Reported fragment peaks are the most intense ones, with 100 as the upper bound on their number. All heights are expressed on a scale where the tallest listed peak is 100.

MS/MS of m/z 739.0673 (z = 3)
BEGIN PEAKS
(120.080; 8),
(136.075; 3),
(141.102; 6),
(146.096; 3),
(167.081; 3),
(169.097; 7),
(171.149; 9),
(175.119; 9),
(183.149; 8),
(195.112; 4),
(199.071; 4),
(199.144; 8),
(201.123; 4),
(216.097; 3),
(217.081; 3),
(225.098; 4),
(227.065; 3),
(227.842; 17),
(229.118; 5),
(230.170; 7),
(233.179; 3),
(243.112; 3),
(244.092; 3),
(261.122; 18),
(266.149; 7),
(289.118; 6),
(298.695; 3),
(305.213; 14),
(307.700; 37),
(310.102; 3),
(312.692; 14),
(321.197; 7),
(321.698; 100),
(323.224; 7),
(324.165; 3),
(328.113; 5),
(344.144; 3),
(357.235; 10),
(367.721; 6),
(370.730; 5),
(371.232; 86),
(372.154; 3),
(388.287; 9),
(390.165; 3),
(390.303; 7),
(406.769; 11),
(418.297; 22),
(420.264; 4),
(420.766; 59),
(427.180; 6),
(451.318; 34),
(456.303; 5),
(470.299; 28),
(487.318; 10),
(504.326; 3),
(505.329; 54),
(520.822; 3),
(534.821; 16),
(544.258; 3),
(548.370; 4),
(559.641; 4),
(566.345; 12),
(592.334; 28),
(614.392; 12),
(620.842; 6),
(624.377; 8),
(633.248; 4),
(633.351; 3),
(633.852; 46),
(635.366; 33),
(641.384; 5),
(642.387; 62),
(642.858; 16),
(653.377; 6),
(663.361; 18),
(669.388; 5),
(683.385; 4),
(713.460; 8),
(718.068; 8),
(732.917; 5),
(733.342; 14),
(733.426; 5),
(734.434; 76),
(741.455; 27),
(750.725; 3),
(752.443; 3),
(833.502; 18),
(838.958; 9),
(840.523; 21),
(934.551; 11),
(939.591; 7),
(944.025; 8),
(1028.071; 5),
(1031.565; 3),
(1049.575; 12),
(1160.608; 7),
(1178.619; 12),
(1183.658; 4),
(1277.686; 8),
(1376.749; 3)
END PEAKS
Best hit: [TMTpro]-ISHVVVEDTVVS[Phospho]DK[TMTpro]
Conf.: near certain
Alternatives: none in contention
Modified residues: a TMTpro tag on the N-terminus, phosphorylation on S12 and a TMTpro tag on K14
Calculated mass: 2214.1794 Da
Precursor mass error: +0.3 ppm
Intensity explained: 73%
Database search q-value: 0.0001
Protein match: Wings apart-like protein homolog (WAPL, Q7Z5K2)
Residues: 119-132
Residues the ladder does not order: none
Ions assigned: {"171.149": "internal-VV-CO", "199.071": "internal-DT-H2O", "199.144": "internal-VV", "201.123": "internal-TV", "217.081": "internal-DT", "225.098": "internal-SH", "229.118": "internal-VE", "305.213": "cleaved tag", "312.692": "b3-H2O++", "321.698": "b3++", "324.165": "internal-SHV", "344.144": "internal-VED", "367.721": "y4-H3PO4++", "371.232": "b4++", "390.303": "a1+", "418.297": "b1+", "420.766": "b5++", "451.318": "y1+", "470.299": "b6++", "487.318": "b2-H2O+", "505.329": "b2+", "534.821": "b7++", "566.345": "y2+", "592.334": "b8++", "614.392": "a3+", "624.377": "b3-H2O+", "633.852": "b9-H2O++", "635.366": "y3-H3PO4+", "642.387": "b3+", "642.858": "b9++", "683.385": "b10-H2O++", "713.460": "a4+", "732.917": "b11-H2O++", "733.342": "y3+", "734.434": "y4-H3PO4+", "741.455": "b4+", "833.502": "y5-H3PO4+", "840.523": "b5+", "934.551": "y6-H3PO4+", "939.591": "b6+", "1049.575": "y7-H3PO4+", "1178.619": "y8-H3PO4+", "1183.658": "b8+", "1277.686": "y9-H3PO4+", "1376.749": "y10-H3PO4+"}

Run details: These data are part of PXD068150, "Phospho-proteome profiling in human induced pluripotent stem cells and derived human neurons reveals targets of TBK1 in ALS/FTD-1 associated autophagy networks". The sample was prepared from Homo sapiens. The study identifies TBK1 phosphorylation targets linked to ALS/FTD by comparing isogenic induced pluripotent stem cell lines with different TBK1 genotypes, both as proliferating stem cells and as induced excitatory neurons. Samples were multiplexed with TMTpro 18-plex labels and analysed by phosphoproteomics normalised to protein abundance. Sample conditions: method: TMTpro 18-plex, Orbitrap HCD MS2. The peptides result from digestion with trypsin. Note that fragmentation was by HCD.